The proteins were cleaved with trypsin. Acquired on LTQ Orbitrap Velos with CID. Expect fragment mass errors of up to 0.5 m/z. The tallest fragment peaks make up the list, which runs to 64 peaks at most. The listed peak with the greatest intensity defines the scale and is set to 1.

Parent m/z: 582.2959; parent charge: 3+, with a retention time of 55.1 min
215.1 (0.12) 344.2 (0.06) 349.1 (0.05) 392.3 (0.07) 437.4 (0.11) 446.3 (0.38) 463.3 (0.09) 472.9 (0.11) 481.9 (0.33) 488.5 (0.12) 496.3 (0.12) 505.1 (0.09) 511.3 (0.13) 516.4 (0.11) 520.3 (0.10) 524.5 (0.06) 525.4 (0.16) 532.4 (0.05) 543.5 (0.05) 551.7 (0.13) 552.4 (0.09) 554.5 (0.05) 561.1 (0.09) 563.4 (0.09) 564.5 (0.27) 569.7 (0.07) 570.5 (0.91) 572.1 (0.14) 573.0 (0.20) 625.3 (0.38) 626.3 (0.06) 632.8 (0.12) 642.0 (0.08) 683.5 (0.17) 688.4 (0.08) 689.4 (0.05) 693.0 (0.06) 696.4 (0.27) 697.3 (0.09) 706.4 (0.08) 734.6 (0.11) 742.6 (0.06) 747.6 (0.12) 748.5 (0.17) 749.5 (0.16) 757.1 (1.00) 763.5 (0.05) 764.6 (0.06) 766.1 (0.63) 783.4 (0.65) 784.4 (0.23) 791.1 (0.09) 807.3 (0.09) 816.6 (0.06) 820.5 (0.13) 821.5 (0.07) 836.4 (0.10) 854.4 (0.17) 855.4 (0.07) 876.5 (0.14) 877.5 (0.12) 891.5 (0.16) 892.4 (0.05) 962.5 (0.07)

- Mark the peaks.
  757.1 y15-H2O++; 783.4 y7; 766.1 y15++; 446.3 b9++; 625.3 y5; 481.9 b10++; 696.4 y6; 784.4 y7 isotope; 854.4 y8; 683.5 y14-H2O++; 525.4 b11++; 891.5 b9; 820.5 b8; 215.1 b2; 496.3 y4; 516.4 b11-H2O++; 472.9 b10-H2O++; 437.4 b9-H2O++; 836.4 y8-H2O; 520.3 y10++; 791.1 b16-H2O++; 561.1 b12++ or y11-H2O++; 463.3 b4 or y9++; 697.3 y6 isotope; 706.4 b7; 642.0 y13++; 688.4 b7-H2O; 855.4 y8 isotope; 569.7 y11++; 392.3 y7++; 821.5 b8 isotope; 962.5 b10; 344.2 b3-H2O; 816.6 y16++; 626.3 y5 isotope; 892.4 b9 isotope

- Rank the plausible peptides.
  ITFTSGVNAASAEFTTK (near certain, 99%)

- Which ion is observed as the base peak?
  The signal at m/z 757.1 is annotated y15-H2O++: the last 15 residues (FTSGVNAASAEFTTK), charge 2+ after loss of water.

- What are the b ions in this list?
  b2, b7, b8, b9, b10 and b11.